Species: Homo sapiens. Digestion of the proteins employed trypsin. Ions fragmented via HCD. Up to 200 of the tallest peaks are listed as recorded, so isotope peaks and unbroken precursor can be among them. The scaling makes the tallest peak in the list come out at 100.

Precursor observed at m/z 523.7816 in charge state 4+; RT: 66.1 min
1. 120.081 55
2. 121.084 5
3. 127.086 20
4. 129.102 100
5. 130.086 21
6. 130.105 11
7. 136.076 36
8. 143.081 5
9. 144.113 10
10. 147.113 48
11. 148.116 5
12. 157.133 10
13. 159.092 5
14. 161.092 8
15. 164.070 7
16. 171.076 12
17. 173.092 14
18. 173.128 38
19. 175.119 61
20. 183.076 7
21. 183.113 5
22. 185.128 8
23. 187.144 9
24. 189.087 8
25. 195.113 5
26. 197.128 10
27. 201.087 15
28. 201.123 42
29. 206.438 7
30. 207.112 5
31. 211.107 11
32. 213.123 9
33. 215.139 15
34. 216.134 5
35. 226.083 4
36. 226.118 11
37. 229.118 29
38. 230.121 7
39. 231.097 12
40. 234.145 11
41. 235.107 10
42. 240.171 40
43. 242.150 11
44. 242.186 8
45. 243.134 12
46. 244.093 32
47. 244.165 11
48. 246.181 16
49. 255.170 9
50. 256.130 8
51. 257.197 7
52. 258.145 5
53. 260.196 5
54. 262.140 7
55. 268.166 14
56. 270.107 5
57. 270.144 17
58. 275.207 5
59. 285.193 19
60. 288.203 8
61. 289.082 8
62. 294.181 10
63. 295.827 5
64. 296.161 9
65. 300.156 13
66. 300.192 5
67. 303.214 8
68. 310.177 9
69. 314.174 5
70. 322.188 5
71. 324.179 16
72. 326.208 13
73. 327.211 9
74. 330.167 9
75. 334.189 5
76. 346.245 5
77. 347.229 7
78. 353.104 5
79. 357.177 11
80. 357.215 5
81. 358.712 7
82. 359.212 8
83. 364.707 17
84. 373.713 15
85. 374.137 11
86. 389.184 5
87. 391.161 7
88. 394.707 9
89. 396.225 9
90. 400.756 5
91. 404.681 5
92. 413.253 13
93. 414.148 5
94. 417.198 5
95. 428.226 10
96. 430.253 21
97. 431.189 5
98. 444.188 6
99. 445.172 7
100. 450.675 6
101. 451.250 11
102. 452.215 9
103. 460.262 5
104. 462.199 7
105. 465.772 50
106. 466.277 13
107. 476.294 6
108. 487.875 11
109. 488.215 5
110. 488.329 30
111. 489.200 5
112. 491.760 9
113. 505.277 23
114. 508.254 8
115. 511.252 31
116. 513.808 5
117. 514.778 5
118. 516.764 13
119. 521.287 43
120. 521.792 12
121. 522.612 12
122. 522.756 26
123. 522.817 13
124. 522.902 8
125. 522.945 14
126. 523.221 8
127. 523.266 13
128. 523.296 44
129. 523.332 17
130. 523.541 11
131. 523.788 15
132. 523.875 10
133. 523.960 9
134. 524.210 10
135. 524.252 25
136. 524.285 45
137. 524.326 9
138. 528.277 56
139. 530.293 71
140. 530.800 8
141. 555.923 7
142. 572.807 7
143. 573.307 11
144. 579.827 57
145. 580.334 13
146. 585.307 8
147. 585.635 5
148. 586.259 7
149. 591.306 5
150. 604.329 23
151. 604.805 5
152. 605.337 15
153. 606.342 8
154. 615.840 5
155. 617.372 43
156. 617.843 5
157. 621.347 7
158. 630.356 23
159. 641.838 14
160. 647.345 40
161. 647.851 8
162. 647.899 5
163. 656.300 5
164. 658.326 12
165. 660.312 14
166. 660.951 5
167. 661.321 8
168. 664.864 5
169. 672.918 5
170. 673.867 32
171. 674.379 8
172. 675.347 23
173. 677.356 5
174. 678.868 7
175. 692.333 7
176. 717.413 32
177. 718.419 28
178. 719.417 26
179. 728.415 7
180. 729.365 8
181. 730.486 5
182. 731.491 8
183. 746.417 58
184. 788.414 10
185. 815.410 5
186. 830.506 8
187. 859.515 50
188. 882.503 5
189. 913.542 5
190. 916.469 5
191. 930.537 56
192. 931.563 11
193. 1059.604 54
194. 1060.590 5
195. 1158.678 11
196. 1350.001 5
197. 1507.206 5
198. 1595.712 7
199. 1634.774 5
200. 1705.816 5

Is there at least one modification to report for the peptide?
Yes, the peptide has carbamylation on the N-terminus.

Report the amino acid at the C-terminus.
Arginine, symbol R.

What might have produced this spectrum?
[Carbamyl]-KLQDFASTVEALEEGKKR - 99%

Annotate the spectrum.
175.12 = y1 | 303.21 = y2 | 488.33 = y4 | 617.37 = y5 | 746.42 = y6 | 373.71 = y6^2 | 430.25 = y7^2 | 930.54 = y8 | 465.77 = y8^2 | 530.29 = y9^2 | 579.83 = y10^2 | 630.36 = y11^2 | 673.87 = y12^2 | 285.19 = b2 | 413.25 = b3 | 528.28 = b4 | 675.35 = b5 | 364.71 = y6-H2O^2 | 521.29 = y9-H2O^2 | 621.35 = y11-H2O^2 | 664.86 = y12-H2O^2 | 268.17 = b2-NH3 | 396.23 = b3-NH3 | 511.25 = b4-NH3 | 256.13 = b4-NH3^2 | 658.33 = b5-NH3 | 815.41 = b7-H2O | 144.11 = a1 | 257.20 = a2 | 157.13 = AL-CO internal | 161.09 = ST-CO internal | 171.08 = ST-H2O internal | 173.09 = EA-CO internal | 173.13 = TV-CO internal | 183.08 = EA-H2O internal | 183.11 = TV-H2O internal | 185.13 = AL internal | 189.09 = ST internal | 201.09 = EA internal | 201.12 = TV internal | 211.11 = VE-H2O internal | 215.14 = LE-CO internal | 229.12 = VE internal | 242.15 = LQ internal | 243.13 = LE internal | 244.09 = QD internal | 296.16 = EAL-H2O internal | 300.16 = VEA internal | 314.17 = EAL internal | 330.17 = TVE internal | 357.18 = LQD internal | 391.16 = QDF internal | 417.20 = STVE internal | 462.20 = QDFA internal | 120.08 = imm F | 121.08 = imm F+i | 230.12 = VE internal+i | 466.28 = y8^2+i | 521.79 = y9-H2O^2+i

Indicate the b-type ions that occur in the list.
b2, b3, b4 and b5.

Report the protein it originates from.
Myosin-11 (MYH11, P35749), residues 1379 to 1396.

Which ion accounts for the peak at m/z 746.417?
What appears at m/z 746.417 is y6, namely the last 6 residues (EEGKKR), charge 1+.

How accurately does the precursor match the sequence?
Expected m/z 523.7813; deviation +0.6 ppm.